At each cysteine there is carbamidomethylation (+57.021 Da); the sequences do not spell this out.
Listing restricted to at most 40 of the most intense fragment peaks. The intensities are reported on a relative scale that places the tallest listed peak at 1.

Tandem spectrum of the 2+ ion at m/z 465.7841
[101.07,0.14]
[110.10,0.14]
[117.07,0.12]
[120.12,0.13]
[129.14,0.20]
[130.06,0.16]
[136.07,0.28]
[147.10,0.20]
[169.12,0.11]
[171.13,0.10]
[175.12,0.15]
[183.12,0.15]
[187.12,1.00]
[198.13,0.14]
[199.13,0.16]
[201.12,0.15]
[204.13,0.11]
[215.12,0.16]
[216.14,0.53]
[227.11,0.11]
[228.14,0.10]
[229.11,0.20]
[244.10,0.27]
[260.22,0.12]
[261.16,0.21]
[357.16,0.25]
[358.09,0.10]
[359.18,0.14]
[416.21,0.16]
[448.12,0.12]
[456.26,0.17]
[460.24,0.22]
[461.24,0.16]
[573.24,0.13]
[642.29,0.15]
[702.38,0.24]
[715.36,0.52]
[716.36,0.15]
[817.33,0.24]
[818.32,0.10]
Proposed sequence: IN(+0.98)KLSLNK (confidence 0.99)
Mods: deamidation on N2
Monoisotopic mass: 929.5546 Da
Precursor mass error: -1.0 ppm
Explained intensity: 28%
Fragment matches: y2-NH3 at 244.10, b3 at 357.16, y7 at 817.33, y6 at 702.38, y2 at 261.16, y1 at 147.10, b2 at 229.11, y1-H2O at 129.14, y4 at 461.24, a2 at 201.12, y7 M+1 at 818.32

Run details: Organism: Plasmodium berghei anka. The sample: strain: ANKA; extract: anti-HA co-immunoprecipitation. Fragment masses are of low resolution, good to about 0.5 m/z.